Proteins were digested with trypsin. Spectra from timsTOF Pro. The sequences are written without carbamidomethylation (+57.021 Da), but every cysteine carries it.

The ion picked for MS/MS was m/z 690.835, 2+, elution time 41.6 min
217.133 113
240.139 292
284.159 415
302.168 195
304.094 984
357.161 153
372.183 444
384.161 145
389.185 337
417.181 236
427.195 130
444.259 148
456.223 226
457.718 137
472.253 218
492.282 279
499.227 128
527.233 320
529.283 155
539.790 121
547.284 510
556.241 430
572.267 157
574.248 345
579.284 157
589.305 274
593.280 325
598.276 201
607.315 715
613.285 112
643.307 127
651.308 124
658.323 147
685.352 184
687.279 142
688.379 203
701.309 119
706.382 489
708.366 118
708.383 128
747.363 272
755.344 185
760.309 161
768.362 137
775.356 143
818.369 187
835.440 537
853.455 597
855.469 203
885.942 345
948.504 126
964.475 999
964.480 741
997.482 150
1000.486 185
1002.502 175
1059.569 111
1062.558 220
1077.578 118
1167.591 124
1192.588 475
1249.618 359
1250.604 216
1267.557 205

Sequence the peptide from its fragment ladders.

The precursor has m/z 690.835 and charge 2+, which gives a neutral mass of 1379.655 Da.

The y series goes from the C-terminus, and its starting value is water plus a proton (19.018):
y ion 492.282: +473.264 = a gap of unknown composition
y ion 607.315: +115.033 = D
y ion 706.382: +99.067 = V
y ion 853.455: +147.073 = F
y ion 964.480: +111.025 = Q(-17.03)
y ion 1077.578: +113.098 = L/I
y ion 1192.588: +115.010 = D
y ion 1249.618: +57.030 = G
The whole peptide (MH+) lies 131.04 above the last y ion, matching M

b series, read from the N-terminus, beginning at a proton (1.007):
b ion 304.094: +303.087 = a gap of unknown composition
b ion 417.181: +113.087 = L/I

Partial sequence: MGDLQ[Ammonia-loss]FVD[473.264]. Each L may be isoleucine.

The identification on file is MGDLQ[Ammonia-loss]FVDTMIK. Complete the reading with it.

The gap of 473.264 is TMIK, calculated 473.267.
Total: 1379.647 Da calculated, 1379.655 Da from the precursor.

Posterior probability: 90%
Peak labels: 304.094 b(3), 964.480 y(8), 607.315 y(5), 853.455 y(7), 835.440 y(7)-H2O, 706.382 y(6), 1192.588 y(10), 1249.618 y(11), 389.185 a(4), 492.282 y(4), 589.305 y(5)-H2O, 417.181 b(4), 688.379 y(6)-H2O, 1077.578 y(9), 1059.569 y(9)-H2O